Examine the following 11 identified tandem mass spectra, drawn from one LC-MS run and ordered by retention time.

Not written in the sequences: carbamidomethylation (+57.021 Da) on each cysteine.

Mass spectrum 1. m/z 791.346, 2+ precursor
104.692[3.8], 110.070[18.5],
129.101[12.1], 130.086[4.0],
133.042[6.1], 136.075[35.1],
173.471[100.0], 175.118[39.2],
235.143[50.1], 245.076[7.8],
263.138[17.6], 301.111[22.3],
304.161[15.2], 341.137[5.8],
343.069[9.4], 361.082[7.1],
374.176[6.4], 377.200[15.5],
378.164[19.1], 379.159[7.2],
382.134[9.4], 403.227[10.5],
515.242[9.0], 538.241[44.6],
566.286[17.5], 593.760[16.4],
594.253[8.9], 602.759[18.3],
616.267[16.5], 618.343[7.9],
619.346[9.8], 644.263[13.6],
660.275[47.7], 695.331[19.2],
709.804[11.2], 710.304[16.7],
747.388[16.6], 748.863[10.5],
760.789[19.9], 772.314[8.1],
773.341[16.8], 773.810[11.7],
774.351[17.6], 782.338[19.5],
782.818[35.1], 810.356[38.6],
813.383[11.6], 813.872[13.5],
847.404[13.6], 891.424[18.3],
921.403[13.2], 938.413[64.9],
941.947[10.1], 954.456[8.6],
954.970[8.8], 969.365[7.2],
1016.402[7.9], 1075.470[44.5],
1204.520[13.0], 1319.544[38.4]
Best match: YVDEHQDEYVER
Match probability: 0.99
Could also be: -
PTMs: none
Explained intensity: 63%
Assignments: y7 at 938.41; a2 at 235.14; y10²⁺ at 660.28; y8²⁺ at 538.24; y8 at 1075.47; y1 at 175.12; y6 at 810.36; y10 at 1319.54; immonium Y at 136.08; p-NH3²⁺ at 782.82; p-H2O²⁺ at 782.34; y5 at 695.33; b3 at 378.16; immonium H at 110.07; y9²⁺ at 602.76; b2 at 263.14; y4 at 566.29; y11²⁺+i at 710.30; a5 at 616.27; y9-H2O²⁺ at 593.76; y2 at 304.16; b5 at 644.26; y9 at 1204.52; y11²⁺ at 709.80; y3 at 403.23; internal DEH at 382.13; y9-NH3²⁺ at 594.25; b6 at 772.31; b8 at 1016.40; internal DE at 245.08

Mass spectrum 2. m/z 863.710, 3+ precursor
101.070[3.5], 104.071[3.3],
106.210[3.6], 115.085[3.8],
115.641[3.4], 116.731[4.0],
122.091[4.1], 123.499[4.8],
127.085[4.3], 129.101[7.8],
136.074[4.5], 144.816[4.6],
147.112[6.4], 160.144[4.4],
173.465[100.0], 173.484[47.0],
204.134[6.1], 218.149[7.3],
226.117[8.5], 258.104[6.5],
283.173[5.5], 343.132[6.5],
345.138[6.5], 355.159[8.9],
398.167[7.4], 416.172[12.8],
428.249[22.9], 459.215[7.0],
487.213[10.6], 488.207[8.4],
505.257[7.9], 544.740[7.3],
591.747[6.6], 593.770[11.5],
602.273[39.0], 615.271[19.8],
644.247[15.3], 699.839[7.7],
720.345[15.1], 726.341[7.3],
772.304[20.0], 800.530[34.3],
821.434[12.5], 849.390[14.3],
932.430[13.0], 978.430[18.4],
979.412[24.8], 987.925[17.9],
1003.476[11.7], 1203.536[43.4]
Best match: AADSAAQPASASDDQPQEESQSAEAK
Match probability: 0.90
Could also be: -
PTMs: none
Explained intensity: 46%
Assignments: y11 at 1203.54; y11²⁺ at 602.27; y19-NH3²⁺ at 979.41; b7 at 615.27; y9 at 978.43; y19²⁺ at 987.93; y7 at 720.35; y8 at 849.39; b5 at 416.17; y11-NH3²⁺ at 593.77; b6 at 487.21; internal PQE at 355.16; internal QP at 226.12; y5 at 505.26; y1-H2O at 129.10; b5-H2O at 398.17; y2 at 218.15; y10-H2O²⁺ at 544.74; a6 at 459.22; b3 at 258.10; b4 at 345.14; y1 at 147.11; a2 at 115.09; immonium Q at 101.07

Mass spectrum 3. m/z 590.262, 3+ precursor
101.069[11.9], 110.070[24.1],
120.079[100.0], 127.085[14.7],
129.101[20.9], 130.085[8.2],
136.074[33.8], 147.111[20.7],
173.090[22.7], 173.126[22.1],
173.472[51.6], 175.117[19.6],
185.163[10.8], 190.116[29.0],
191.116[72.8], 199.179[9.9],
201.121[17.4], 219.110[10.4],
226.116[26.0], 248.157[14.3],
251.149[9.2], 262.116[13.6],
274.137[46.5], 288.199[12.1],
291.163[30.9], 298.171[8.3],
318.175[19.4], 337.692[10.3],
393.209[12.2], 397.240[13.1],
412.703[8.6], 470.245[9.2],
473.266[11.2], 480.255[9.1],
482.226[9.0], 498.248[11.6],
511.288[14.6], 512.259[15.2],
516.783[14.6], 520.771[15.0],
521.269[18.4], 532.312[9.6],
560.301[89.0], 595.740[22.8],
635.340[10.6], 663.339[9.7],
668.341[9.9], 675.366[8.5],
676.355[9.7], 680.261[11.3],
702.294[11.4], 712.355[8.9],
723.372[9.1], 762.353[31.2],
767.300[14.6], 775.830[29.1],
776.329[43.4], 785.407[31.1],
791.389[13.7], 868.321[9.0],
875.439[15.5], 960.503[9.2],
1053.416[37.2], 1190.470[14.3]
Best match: AFFNVHGQTSCDTER
Match probability: 0.99
Could also be: -
PTMs: only the fixed ones
Explained intensity: 31%
Assignments: immonium F at 120.08; a2 at 191.12; y13²⁺+i at 776.33; y9 at 1053.42; y13²⁺ at 775.83; immonium H at 110.07; y10²⁺ at 595.74; y1 at 175.12; y10 at 1190.47; immonium Q at 101.07; y12²⁺ at 702.29; y5 at 680.26; b2 at 219.11

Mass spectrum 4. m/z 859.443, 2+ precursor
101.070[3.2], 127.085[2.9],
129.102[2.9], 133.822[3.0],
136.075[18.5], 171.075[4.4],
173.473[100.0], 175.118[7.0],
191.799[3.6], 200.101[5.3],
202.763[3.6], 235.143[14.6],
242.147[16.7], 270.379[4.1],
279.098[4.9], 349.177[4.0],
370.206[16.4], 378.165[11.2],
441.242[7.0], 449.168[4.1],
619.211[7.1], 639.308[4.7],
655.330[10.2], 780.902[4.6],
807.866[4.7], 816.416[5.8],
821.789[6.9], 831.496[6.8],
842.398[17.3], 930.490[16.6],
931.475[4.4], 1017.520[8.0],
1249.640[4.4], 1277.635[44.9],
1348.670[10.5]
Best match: IQQAPYSPTNTQTIR
Match probability: 0.90
Could also be: -
PTMs: none
Explained intensity: 39%
From protein: Latent-transforming growth factor beta-binding protein 4 (H4Q32_014188, A0ABQ8LTU4)
Position in protein: 394-408
Taxon: Labeo rohita
Assignments: y11 at 1277.64; immonium Y at 136.08; b2 at 242.15; y8 at 930.49; b3 at 370.21; y12 at 1348.67; y9 at 1017.52; y1 at 175.12; b4 at 441.24; y7-NH3 at 816.42; immonium Q at 101.07

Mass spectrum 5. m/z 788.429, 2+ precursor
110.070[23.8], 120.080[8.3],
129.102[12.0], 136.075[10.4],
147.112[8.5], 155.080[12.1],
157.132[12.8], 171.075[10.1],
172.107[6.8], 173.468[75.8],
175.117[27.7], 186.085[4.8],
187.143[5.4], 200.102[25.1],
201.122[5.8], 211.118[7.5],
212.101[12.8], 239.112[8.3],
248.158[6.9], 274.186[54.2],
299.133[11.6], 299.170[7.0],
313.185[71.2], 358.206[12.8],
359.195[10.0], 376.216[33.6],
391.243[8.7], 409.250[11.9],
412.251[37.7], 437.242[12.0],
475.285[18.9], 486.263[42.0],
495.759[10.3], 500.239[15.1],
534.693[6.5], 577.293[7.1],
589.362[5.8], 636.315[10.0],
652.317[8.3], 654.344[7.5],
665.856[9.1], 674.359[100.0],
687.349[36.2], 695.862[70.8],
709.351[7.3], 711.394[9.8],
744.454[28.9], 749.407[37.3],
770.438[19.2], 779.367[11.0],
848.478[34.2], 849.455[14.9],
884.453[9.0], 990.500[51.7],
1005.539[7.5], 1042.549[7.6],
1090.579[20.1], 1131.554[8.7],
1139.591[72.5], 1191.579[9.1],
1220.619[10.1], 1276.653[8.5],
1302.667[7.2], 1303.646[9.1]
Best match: VVTHPSLLQDPDVR
Match probability: 0.90
Could also be: -
PTMs: none
Explained intensity: 23%
Assignments: y10 at 1139.59; y2 at 274.19; y4 at 486.26; y1 at 175.12; immonium H at 110.07; b10 at 1090.58; b4 at 437.24; a4 at 409.25; y11 at 1276.65; y9 at 1042.55; internal PSLLQD at 654.34; b12 at 1302.67

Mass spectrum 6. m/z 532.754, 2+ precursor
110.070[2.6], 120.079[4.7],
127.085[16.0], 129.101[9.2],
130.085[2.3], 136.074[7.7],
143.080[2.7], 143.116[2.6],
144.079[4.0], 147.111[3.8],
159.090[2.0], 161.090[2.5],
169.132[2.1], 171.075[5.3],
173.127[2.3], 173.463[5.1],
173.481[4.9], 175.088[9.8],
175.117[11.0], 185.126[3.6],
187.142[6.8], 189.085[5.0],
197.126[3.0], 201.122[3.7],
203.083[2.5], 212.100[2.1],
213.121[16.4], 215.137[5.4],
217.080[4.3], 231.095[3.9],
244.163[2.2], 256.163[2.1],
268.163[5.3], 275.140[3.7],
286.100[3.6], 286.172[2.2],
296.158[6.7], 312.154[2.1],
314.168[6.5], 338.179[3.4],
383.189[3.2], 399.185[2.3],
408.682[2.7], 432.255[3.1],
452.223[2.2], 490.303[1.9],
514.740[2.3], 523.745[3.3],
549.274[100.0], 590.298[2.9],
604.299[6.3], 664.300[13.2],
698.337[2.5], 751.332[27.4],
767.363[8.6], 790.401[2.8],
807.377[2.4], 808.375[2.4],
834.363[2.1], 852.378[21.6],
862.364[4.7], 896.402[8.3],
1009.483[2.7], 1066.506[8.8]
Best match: [Acetyl]-GLTSDPNYR
Match probability: 0.99
Could also be: -
PTMs: acetylation on the N-terminus
Explained intensity: 61%
Assignments: y4 at 549.27; y6 at 751.33; y7 at 852.38; b2 at 213.12; y5 at 664.30; y1 at 175.12; immonium Y at 136.07; internal LT-CO at 187.14; b3-H2O at 296.16; b3 at 314.17; internal LT at 215.14; internal TS-H2O at 171.08; internal TS at 189.09; y4²⁺ at 275.14; a2 at 185.13; y2 at 338.18; p-H2O²⁺ at 523.75; b4-H2O at 383.19; internal LT-H2O at 197.13; internal TS-CO at 161.09; y3 at 452.22; a3 at 286.17; internal PN at 212.10; y7-H2O at 834.36
Likely also present: AMDTLGLEYGDKER (3+, m/z 533.26): b2 at 203.08; y3 at 432.26; y5 at 604.30; y6 at 767.36; y7 at 896.40; y8 at 1009.48; y9 at 1066.51

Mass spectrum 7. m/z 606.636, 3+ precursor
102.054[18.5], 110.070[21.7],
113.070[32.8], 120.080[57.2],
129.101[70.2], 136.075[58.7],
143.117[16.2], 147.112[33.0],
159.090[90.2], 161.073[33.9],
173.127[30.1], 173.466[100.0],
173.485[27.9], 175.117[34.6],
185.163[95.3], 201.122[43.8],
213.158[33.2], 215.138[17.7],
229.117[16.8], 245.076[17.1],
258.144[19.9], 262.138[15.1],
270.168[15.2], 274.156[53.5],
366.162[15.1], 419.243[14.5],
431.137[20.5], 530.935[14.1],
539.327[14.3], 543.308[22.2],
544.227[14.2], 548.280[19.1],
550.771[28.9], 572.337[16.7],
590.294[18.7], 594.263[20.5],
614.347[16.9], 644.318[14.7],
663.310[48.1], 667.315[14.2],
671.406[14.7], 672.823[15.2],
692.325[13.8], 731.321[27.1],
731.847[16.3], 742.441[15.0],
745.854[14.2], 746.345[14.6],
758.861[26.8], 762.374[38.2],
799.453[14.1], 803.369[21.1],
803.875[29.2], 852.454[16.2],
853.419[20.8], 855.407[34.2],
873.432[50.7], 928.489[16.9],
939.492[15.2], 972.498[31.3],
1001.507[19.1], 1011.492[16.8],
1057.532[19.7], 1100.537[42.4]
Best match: VLDFGWPDHHAPALDK
Match probability: 0.90
Could also be: -
PTMs: none
Explained intensity: 35%
Assignments: a2 at 185.16; immonium W at 159.09; y1-H2O at 129.10; immonium F at 120.08; y12-H2O²⁺ at 663.31; y10 at 1100.54; b2 at 213.16; y1 at 147.11; y14²⁺+i at 803.88; y10²⁺ at 550.77; y5 at 543.31; immonium H at 110.07; y14²⁺ at 803.37; y6 at 614.35; y2 at 262.14; y13²⁺ at 745.85

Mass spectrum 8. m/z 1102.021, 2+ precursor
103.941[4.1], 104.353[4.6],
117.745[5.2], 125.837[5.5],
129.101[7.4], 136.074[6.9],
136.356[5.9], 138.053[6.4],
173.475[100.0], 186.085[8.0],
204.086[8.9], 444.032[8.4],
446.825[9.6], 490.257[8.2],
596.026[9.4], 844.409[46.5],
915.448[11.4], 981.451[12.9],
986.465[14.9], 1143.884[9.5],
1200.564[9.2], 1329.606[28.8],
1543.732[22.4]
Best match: GQMTGSVNVEVDAAPQEDLSR
Match probability: 0.90
Could also be: -
PTMs: none
Explained intensity: 36%
Assignments: y7 at 844.41; y12 at 1329.61; y9 at 986.47; y8 at 915.45; y11 at 1200.56; y4 at 490.26; b2 at 186.09

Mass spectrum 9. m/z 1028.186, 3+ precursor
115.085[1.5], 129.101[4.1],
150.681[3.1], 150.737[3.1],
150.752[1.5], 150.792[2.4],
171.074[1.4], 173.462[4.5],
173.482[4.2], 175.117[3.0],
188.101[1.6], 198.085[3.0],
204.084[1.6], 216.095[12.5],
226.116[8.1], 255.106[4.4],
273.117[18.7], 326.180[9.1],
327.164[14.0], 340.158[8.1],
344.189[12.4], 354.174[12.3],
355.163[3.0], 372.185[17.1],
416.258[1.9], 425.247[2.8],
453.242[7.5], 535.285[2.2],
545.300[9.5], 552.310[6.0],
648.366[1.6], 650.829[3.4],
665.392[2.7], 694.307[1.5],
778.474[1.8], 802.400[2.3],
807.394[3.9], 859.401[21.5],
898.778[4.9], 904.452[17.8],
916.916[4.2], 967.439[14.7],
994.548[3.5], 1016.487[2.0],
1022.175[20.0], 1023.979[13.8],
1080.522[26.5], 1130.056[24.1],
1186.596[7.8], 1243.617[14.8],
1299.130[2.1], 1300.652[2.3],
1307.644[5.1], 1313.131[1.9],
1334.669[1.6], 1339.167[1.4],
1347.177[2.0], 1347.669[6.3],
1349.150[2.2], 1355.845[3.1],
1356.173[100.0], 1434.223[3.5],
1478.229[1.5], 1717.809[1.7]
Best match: QSGVPQNLVLITDGASSDRVNEAADELQR
Match probability: 0.99
Could also be: -
PTMs: none
Explained intensity: 80%
From protein: Collagen alpha-6(VI) chain (H4Q32_017381, A0ABQ8LZM1)
Position in protein: 1210-1238
Taxon: Labeo rohita
Assignments: y25²⁺ at 1356.17; y20²⁺ at 1080.52; y21²⁺ at 1130.06; y16²⁺ at 859.40; p-H2O³⁺ at 1022.18; b3 at 273.12; b4 at 372.19; y23²⁺ at 1243.62; y18²⁺ at 967.44; y19²⁺ at 1023.98; b2 at 216.10; a4 at 344.19; b4-H2O at 354.17; y4 at 545.30; internal PQ at 226.12; internal PQN at 340.16; y22²⁺ at 1186.60; internal PQNL at 453.24; y25-NH3²⁺ at 1347.67; internal PQNLV at 552.31; y24²⁺ at 1307.64; b3-H2O at 255.11; y17²⁺ at 916.92; b8-NH3 at 807.39; y27²⁺ at 1434.22; y11²⁺ at 650.83; b2-H2O at 198.09; y1 at 175.12; internal PQNLVL at 665.39; y11 at 1300.65; y7 at 802.40; y24-NH3²⁺ at 1299.13; y25-H2O²⁺ at 1347.18; y3 at 416.26; y16 at 1717.81; a2 at 188.10; b7-NH3 at 694.31

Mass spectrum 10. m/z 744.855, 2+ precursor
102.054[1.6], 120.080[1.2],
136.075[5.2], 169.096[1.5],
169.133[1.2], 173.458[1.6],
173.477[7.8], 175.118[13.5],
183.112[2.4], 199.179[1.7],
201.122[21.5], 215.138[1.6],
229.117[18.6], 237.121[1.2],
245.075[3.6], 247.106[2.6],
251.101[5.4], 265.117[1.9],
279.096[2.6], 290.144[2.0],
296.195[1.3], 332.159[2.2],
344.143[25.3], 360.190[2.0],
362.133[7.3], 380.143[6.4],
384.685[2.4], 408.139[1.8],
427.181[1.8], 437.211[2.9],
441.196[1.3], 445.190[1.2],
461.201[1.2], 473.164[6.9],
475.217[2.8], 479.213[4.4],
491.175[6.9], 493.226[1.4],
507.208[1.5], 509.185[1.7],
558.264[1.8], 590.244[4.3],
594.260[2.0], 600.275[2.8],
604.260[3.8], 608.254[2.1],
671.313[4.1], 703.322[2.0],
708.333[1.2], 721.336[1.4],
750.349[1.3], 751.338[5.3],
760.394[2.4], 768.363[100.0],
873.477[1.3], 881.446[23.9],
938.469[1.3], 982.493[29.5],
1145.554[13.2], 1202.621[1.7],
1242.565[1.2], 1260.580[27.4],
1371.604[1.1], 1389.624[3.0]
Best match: VEDYTLPAYFDR
Match probability: 0.99
Could also be: -
PTMs: none
Explained intensity: 87%
From protein: Cytochrome c oxidase subunit 4 (ROHU_011334, A0A498LTU8)
Position in protein: 30-41
Taxon: Labeo rohita
Assignments: y6 at 768.36; y8 at 982.49; y10 at 1260.58; b3 at 344.14; y7 at 881.45; a2 at 201.12; b2 at 229.12; y1 at 175.12; y9 at 1145.55; internal DYT-H2O at 362.13; internal DYT at 380.14; internal DY-CO at 251.10; y6-NH3 at 751.34; immonium Y at 136.08; a4 at 479.21; b5-H2O at 590.24; y5 at 671.31; internal ED at 245.08; y11 at 1389.62; y3 at 437.21; y4 at 600.28; internal DY at 279.10; internal YT-H2O at 247.11; y6²⁺ at 384.69; internal PAY at 332.16; b5 at 608.25; b6-H2O at 703.32; y2 at 290.14; internal YT at 265.12; internal EDY at 408.14; internal EDYT at 509.19; immonium E at 102.05; internal TL at 215.14; b4 at 507.21; internal PA at 169.10; internal DYTL at 493.23; b6 at 721.34; y6-H2O at 750.35; immonium F at 120.08; y10-H2O at 1242.57; internal YT-CO at 237.12; y11-H2O at 1371.60

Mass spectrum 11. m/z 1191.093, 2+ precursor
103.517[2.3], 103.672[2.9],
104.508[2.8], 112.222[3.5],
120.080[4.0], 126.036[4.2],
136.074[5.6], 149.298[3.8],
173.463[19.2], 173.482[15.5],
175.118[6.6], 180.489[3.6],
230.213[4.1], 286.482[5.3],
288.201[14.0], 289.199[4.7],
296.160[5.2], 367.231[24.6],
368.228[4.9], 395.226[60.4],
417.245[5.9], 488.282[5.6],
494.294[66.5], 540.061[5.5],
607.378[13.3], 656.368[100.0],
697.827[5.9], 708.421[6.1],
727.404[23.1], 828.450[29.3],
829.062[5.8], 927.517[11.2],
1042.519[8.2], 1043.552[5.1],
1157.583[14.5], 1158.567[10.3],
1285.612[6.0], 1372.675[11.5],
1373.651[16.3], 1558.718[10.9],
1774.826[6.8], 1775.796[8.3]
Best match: [Gln->pyro-Glu]-QIAVVITDGESQDDVTAPAAELR
Match probability: 0.99
Could also be: -
PTMs: cyclisation to pyroglutamate on the N-terminus
Explained intensity: 74%
From protein: Collagen alpha-6(VI) chain (H4Q32_017381, A0ABQ8LZM1)
Position in protein: 465-487
Taxon: Labeo rohita
Assignments: y6 at 656.37; b5 at 494.29; b4 at 395.23; y8 at 828.45; a4 at 367.23; y7 at 727.40; y11 at 1157.58; y2 at 288.20; b6 at 607.38; y13 at 1372.68; y9 at 927.52; y15 at 1558.72; y17 at 1774.83; y1 at 175.12; b7 at 708.42; y12 at 1285.61; y3 at 417.25; y4 at 488.28; b3 at 296.16

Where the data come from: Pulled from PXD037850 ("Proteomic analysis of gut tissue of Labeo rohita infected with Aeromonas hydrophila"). Source species: Labeo rohita. Sample details: material: intestine tissue; treatment: vehicle (PBS injection); time: 48 hours post infection. enzyme=trypsin. Fragmentation by HCD; spectra measured on Orbitrap Fusion.